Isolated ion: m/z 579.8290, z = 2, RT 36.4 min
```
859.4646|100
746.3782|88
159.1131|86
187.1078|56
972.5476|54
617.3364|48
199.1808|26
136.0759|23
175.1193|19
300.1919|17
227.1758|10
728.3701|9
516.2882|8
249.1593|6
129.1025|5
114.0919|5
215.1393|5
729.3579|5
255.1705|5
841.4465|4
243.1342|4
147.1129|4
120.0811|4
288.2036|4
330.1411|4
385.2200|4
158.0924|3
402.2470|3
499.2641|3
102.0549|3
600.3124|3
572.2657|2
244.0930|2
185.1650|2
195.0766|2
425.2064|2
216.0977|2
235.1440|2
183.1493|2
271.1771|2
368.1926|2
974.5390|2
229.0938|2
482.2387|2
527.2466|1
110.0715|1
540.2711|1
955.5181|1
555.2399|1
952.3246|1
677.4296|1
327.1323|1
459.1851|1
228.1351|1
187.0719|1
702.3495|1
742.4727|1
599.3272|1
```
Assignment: SVILETNNLR [very strong]
Modified residues: none | Theoretical neutral mass: 1157.6404 Da | Precursor mass error: +2.6 ppm | Share of listed intensity explained: 88% | Bond coverage: 8 of 9 | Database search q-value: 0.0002 | Source protein: ABC transporter ATP-binding protein (TPE_0536, S5ZKD2)
Fragment ions:
175.1193	y(1)
288.2036	y(2)
402.2470	y(3)
516.2882	y(4)
617.3364	y(5)
746.3782	y(6)
859.4646	y(7)
972.5476	y(8)
187.1078	b(2)
300.1919	b(3)
158.0924	y(1)-17
271.1771	y(2)-17
385.2200	y(3)-17
499.2641	y(4)-17
599.3272	y(5)-18
600.3124	y(5)-17
728.3701	y(6)-18
729.3579	y(6)-17
841.4465	y(7)-18
955.5181	y(8)-17
159.1131	a(2)
199.1808	internal-IL-28
215.1393	internal-LE-28
216.0977	internal-TN
227.1758	internal-IL
228.1351	internal-NL
229.0938	internal-NN
243.1342	internal-LE
330.1411	internal-TNN
459.1851	internal-ETNN
102.0549	imm. E

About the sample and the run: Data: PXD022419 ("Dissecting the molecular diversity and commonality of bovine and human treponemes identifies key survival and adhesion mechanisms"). Recorded for this sample: organism: Treponema pedis; material: cell pellet. Cleaved with trypsin. The measurements were made on Q Exactive.